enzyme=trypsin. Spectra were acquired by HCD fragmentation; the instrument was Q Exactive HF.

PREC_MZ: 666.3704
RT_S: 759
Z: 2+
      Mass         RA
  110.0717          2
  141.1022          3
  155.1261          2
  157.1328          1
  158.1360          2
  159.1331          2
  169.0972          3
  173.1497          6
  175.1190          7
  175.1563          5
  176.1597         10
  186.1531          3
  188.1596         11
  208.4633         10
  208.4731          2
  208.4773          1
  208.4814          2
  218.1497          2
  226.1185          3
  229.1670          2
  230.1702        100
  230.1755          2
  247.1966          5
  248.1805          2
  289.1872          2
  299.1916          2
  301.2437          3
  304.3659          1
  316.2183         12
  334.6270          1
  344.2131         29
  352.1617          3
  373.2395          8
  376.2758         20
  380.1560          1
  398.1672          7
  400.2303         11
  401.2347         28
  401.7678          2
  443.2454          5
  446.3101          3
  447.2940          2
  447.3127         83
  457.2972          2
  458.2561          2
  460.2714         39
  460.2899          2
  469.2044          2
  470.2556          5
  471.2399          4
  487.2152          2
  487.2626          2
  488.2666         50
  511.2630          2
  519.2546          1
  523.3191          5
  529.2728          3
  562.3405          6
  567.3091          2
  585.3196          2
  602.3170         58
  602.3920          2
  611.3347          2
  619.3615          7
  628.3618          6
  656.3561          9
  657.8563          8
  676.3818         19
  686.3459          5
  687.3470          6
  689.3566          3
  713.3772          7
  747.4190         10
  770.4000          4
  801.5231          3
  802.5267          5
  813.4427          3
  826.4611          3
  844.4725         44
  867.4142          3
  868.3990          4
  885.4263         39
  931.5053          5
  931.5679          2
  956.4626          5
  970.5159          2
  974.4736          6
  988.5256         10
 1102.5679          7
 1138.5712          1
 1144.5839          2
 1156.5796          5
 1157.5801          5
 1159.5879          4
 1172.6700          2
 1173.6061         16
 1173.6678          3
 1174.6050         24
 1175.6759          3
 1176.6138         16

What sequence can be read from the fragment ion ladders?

Neutral mass 1330.726 Da (precursor m/z 666.3704, 2+).

y ladder as read from the C-terminus, with water plus a proton (19.018) as the base:
y1 376.2758: +357.2580 = K(+229.16)
y2 447.3127: +71.0369 = A
y3 562.3405: +115.0278 = D
y4 619.3615: +57.0210 = G
y5 676.3818: +57.0203 = G
y6 747.4190: +71.0372 = A
y7 844.4725: +97.0535 = P
y8 931.5053: +87.0328 = S
y9 988.5256: +57.0203 = G
Step from the final y ion to the whole peptide (MH+): 343.21 = N with the terminal +229.16

The b-ion series, read from the N-terminus, with a start of 1.007 (one proton):
b1 344.2131: +343.2058 = N with the terminal +229.16
b2 401.2347: +57.0216 = G
b3 488.2666: +87.0319 = S
b4 585.3196: +97.0530 = P
b5 656.3561: +71.0365 = A
b6 713.3772: +57.0211 = G
b7 770.4000: +57.0228 = G
b8 885.4263: +115.0263 = D
b9 956.4626: +71.0363 = A
Remainder from the last b ion to MH+ minus water: 357.26 = K(+229.16)

The peptide that matches is [+229.1629]-NGSPAGGDAK[+229.1629], with a calculated mass of 1330.725 Da.

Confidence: 99%
Fragment assignments: 376.2758: y1, 447.3127: y2, 562.3405: y3, 619.3615: y4, 676.3818: y5, 747.4190: y6, 844.4725: y7, 931.5053: y8, 988.5256: y9, 344.2131: b1, 401.2347: b2, 488.2666: b3, 585.3196: b4, 656.3561: b5, 713.3772: b6, 770.4000: b7, 885.4263: b8, 956.4626: b9, 826.4611: y7-H2O, 970.5159: y9-H2O, 470.2556: b3-H2O, 471.2399: b3-NH3, 567.3091: b4-H2O, 867.4142: b8-H2O, 868.3990: b8-NH3, 316.2183: a1, 373.2395: a2, 460.2714: a3, 628.3618: a5, 657.8563: prec-NH3²⁺, 141.1022: int(PA-CO), 169.0972: int(PA), 226.1185: int(PAG), 398.1672: int(PAGGD), 469.2044: int(PAGGDA), 230.1702: whole tag